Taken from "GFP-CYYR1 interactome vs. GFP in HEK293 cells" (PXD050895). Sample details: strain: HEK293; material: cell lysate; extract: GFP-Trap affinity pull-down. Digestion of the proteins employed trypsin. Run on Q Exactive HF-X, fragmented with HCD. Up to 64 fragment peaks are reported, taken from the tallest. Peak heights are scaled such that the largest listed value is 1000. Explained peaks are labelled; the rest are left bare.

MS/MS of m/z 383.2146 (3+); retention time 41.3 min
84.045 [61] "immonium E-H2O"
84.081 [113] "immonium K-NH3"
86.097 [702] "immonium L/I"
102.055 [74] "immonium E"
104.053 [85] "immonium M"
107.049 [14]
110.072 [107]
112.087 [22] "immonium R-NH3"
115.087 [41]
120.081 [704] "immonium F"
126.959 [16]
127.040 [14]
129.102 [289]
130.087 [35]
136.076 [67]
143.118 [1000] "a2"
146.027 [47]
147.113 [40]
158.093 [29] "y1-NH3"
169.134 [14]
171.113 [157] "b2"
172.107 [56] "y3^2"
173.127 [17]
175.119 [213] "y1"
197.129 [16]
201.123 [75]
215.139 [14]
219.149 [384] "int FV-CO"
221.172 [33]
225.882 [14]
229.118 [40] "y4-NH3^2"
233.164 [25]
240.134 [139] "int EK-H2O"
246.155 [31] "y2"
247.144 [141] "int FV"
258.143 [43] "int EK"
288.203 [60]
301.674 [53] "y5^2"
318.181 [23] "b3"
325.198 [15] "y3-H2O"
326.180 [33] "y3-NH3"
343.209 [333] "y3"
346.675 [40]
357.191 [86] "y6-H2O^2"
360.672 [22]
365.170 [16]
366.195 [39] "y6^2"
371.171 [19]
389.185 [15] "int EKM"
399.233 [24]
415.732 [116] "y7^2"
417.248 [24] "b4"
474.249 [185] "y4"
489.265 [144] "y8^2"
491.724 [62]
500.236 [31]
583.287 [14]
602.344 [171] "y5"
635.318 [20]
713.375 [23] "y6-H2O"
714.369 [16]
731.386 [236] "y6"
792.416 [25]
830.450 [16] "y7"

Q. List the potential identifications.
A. {"GLFVEKMPAR": 0.99}

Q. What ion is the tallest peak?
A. Peak at m/z 143.118, assigned a2: the first 2 residues (GL), charge 1+, minus CO.

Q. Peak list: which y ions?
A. y1, y2, y3, y4, y5, y6, y7 and y8.

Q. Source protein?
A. Ubiquitin carboxyl-terminal hydrolase 24 (USP24, Q9UPU5), residues 2106 to 2115.

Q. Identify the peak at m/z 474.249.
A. At m/z 474.249 the ion is y4, which denotes the last 4 residues (MPAR), charge 1+.